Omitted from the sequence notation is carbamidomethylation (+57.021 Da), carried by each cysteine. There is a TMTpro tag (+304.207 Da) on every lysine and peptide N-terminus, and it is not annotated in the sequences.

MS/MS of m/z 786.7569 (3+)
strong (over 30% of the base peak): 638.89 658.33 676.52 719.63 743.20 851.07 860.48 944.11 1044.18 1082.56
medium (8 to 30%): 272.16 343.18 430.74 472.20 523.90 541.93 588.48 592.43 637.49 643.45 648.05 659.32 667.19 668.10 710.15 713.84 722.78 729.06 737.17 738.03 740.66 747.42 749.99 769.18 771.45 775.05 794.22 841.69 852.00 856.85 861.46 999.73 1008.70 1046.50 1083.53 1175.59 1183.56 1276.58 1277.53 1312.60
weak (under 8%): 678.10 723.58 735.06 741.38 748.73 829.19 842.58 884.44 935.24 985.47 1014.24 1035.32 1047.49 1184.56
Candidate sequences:
  WQQLWETPTLLWEAPR, probability 99%
Mods: only the fixed ones
Elemental formula: C106[13C]7H165N25[15N]2O28
Calculated monoisotopic mass: 2357.2493 Da
Precursor mass error: -0.2 ppm
Explained intensity: 58%
Cleavages seen: 12 of 15
Source protein: Lipase maturation factor 2 (LMF2, Q9BU23)
Assignments: {"y2": 272.16, "y3": 343.18, "b4++": 430.74, "y4": 472.20, "b5++": 523.90, "y9++": 541.93, "b6++": 588.48, "y10++": 592.43, "b7++": 638.89, "y5": 658.33, "y5 isotope": 659.32, "b9-H2O++": 729.06, "b3": 747.42, "y12++": 749.99, "y6": 771.45, "b11++": 851.07, "b4": 860.48, "b4 isotope": 861.46, "y7": 884.44, "b12++": 944.11, "y8": 985.47, "b13-H2O++": 999.73, "b13++": 1008.70, "b14++": 1044.18, "b5": 1046.50, "b5 isotope": 1047.49, "y9": 1082.56, "y9 isotope": 1083.53, "b6": 1175.59, "y10": 1183.56, "y10 isotope": 1184.56, "b7": 1276.58, "b7 isotope": 1277.53, "y11": 1312.60}

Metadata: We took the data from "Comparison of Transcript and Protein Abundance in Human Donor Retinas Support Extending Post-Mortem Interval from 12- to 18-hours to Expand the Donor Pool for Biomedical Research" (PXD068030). In terms of species, the sample is from Homo sapiens. Conditions of this sample: material: retina (macular punch inferior to fovea); mixed in multiplex: post-mortem interval 12 h and 18 h, 7 donors; fraction: high pH fraction 34% acetonitrile. Cleaved with trypsin. The peptide ions were fragmented by CID; the mass spectrometer was Orbitrap Eclipse. MS2 resolution: low (0.5 m/z tolerance).